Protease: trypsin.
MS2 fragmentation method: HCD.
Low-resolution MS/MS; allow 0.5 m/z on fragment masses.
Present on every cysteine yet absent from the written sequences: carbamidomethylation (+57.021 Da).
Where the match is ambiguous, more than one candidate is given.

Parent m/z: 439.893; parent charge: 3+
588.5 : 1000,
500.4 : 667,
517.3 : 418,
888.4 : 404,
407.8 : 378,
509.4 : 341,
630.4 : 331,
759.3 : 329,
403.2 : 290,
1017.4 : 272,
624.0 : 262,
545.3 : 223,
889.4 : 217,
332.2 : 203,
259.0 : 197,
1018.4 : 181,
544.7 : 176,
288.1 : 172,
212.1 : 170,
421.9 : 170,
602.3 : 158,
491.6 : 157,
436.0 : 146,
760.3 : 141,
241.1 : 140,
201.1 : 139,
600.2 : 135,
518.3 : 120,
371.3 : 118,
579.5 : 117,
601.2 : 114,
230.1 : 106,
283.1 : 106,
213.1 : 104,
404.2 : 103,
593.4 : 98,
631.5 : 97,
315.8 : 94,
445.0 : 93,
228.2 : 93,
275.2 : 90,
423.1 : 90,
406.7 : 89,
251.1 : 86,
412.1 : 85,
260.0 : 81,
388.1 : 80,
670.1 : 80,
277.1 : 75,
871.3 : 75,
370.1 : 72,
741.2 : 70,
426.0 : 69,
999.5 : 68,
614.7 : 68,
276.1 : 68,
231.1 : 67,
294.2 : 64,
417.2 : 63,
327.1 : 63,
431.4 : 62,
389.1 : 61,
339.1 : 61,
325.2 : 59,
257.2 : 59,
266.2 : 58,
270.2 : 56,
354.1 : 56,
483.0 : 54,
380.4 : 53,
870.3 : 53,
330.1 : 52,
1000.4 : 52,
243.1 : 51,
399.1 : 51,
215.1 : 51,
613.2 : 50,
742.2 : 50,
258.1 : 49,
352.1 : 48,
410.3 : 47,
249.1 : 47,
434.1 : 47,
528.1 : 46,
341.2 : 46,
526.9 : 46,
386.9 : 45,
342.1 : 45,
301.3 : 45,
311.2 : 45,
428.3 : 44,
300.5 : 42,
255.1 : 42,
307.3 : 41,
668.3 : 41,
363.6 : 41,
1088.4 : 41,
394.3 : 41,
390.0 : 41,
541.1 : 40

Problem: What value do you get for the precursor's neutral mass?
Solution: 1316.657 Da, calculated as (m/z − 1.00728) × 3.

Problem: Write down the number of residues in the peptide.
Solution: Number of residues: 13.

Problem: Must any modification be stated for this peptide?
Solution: No, none.

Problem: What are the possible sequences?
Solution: AASAEEELNAGKK
Probability correct: 99%

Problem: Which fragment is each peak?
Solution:
m/z 588.5: y11++
m/z 500.4: y9-H2O++
m/z 517.3: y5+
m/z 888.4: y8+
m/z 509.4: y9++
m/z 630.4: y6+
m/z 759.3: y7+
m/z 403.2: y4+
m/z 1017.4: y9+
m/z 624.0: y12++
m/z 889.4: y8+ isotope
m/z 332.2: y3+
m/z 1018.4: y9+ isotope
m/z 544.7: y10++
m/z 212.1: b3-H2O+
m/z 760.3: y7+ isotope
m/z 518.3: y5+ isotope
m/z 371.3: y7-H2O++
m/z 230.1: b3+
m/z 283.1: b4-H2O+
m/z 404.2: y4+ isotope
m/z 631.5: y6+ isotope
m/z 315.8: y6++
m/z 445.0: y8++
m/z 275.2: y2+
m/z 412.1: b5-H2O+
m/z 257.2: y2-H2O+
m/z 1088.4: y10+

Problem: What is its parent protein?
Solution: Ribosomal RNA small subunit methyltransferase G (rsmG, P25813), residues 174 to 186.

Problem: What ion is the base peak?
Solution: The peak at m/z 588.5 belongs to y11++, i.e. the last 11 residues (SAEEELNAGKK), charge 2+.

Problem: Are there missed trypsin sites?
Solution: Yes, 1; the enzyme did not cut after K12.